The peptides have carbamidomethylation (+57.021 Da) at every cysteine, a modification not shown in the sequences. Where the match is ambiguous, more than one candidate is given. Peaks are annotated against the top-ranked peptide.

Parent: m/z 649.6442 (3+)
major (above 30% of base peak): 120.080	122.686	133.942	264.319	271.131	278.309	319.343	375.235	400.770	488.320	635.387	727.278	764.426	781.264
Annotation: 375.235 [y3 +LSR]; 488.320 [y4 +I]; 635.387 [y5 +F]; 764.426 [y6 +E]; 727.278 [b6]; 120.080 [imm(F)]
Peptide candidates:
* M[Oxidation]LDM[Oxidation]GFIDDIEFILSR: 90%
Explained intensity: 60% | Protein match: Superfamily II helicase (NVIE_012940, A0A060HFZ3) | Position in protein: 162-177 | Species: Nitrososphaera viennensis | Residues the ladder does not order: M1-F6, I7-I10, L14-R16

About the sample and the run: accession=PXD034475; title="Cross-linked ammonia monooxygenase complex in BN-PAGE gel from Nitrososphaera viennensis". Derived from Nitrososphaera viennensis EN76. The study investigates the subunit composition and structure of the archaeal ammonia monooxygenase (AMO) complex. This dataset holds the in-gel DSSO cross-linking of the AMO band cut from a blue-native PAGE gel of Nitrososphaera viennensis membrane extracts, one sample measured with and without FAIMS at several compensation voltages. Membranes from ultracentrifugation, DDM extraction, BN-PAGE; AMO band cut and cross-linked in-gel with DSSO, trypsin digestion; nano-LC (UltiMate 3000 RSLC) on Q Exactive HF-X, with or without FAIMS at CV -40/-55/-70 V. Experimental condition: strain: EN76; material: membrane protein complex (ammonia monooxygenase band); treatment: DSSO cross-linking; medium: freshwater medium with ammonium chloride and pyruvate, continuous culture; extract: DDM membrane extract, BN-PAGE band 7. Digestion was done with trypsin. Fragmented using HCD.